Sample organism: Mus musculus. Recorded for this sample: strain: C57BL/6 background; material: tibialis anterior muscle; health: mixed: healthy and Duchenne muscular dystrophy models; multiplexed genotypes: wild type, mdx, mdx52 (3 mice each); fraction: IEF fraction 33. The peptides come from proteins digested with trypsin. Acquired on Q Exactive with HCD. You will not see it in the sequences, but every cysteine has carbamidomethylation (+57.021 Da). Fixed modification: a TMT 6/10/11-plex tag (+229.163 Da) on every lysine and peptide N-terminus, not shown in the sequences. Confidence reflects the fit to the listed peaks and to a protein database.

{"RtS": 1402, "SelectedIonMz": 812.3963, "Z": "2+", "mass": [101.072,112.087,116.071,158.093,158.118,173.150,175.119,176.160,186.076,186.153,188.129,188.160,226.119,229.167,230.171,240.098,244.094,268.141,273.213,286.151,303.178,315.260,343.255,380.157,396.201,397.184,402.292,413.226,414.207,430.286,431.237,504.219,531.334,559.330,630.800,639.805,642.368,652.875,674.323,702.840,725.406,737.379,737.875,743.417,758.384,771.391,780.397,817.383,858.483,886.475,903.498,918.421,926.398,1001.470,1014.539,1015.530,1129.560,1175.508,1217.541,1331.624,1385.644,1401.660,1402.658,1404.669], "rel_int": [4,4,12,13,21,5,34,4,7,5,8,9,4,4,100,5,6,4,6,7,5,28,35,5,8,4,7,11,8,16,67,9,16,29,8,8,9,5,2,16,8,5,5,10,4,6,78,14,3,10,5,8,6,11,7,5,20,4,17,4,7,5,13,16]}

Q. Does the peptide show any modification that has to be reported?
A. Yes. The peptide carries the following: oxidation on M4 and methylation on E6.

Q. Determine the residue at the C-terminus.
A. Arginine, i.e. R.

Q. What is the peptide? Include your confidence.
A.
1. LSEM(ox)TE(me)QDQQR	90%

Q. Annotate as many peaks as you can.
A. 101.072 -> immonium Q, 112.087 -> immonium R-NH3, 158.093 -> y1-NH3+, 175.119 -> y1+, 230.171 -> whole tag, 286.151 -> y2-NH3+, 303.178 -> y2+, 315.260 -> a1+, 343.255 -> b1+, 402.292 -> a2+, 413.226 -> y3-H2O+, 414.207 -> y3-NH3+, 430.286 -> b2+, 431.237 -> y3+, 531.334 -> a3+, 559.330 -> b3+, 642.368 -> b4-CH4SO+, 674.323 -> y5+, 743.417 -> b5-CH4SO+, 780.397 -> parent-CH4SO++, 817.383 -> y6+, 886.475 -> b6-CH4SO+, 918.421 -> y7+, 1001.470 -> y8-CH4SO+, 1129.560 -> b8-CH4SO+, 1217.541 -> y10-CH4SO+

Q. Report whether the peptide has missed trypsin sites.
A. None were missed.

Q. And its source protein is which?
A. Creatine kinase S-type, mitochondrial (Ckmt2, Q6P8J7), residues 210 to 220.

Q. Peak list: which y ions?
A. y1, y2, y3, y5, y6 and y7.

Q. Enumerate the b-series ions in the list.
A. b1, b2 and b3.